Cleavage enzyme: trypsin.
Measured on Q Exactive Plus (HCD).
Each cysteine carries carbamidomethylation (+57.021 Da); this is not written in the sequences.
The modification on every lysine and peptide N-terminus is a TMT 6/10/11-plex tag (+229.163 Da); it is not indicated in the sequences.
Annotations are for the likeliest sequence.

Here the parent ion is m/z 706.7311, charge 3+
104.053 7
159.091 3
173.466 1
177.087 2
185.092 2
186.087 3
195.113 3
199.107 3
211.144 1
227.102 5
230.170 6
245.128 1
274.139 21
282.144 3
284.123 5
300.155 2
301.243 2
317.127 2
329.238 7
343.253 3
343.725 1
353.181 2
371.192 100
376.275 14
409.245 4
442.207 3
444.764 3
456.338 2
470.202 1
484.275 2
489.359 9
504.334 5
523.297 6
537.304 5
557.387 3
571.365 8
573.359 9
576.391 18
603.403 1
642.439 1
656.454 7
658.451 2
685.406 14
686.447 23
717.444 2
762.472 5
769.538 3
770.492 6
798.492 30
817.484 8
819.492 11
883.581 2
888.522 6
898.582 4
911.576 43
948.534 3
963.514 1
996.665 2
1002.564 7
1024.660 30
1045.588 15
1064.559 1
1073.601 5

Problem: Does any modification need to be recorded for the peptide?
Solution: Modifications to report: none.

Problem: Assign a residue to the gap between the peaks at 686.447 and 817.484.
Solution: The step is 131.037; methionine (M) has residue mass 131.040 and matches it.

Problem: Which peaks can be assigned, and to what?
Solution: y1 376.28, y2 489.36, y3 576.39, y4 762.47, y5 819.49, y6 948.53, y7 1045.59, y7 2+ 523.30, b1 329.24, b3 573.36, b4 686.45, b5 817.48, b6 888.52, b7 1002.56, b8 1073.60, a1 301.24, a4 658.45, internal-PEG 284.12, internal-MAN 317.13, internal-PEGW 470.20, imm M 104.05, imm W 159.09, tag ion 230.17

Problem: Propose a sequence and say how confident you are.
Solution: VPFIMANAPEGWSLK, 0.99

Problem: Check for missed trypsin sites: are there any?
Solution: No missed sites.

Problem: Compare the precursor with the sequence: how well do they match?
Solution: The mass error is -1.6 ppm, as the calculated m/z is 706.7322.

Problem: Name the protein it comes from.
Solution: 2,3-bisphosphoglycerate-independent phosphoglycerate mutase (CTHT_0016420, G0S293, Chaetomium thermophilum), residues 471 to 485.

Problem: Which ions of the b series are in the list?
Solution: b1, b3, b4, b5, b6, b7 and b8.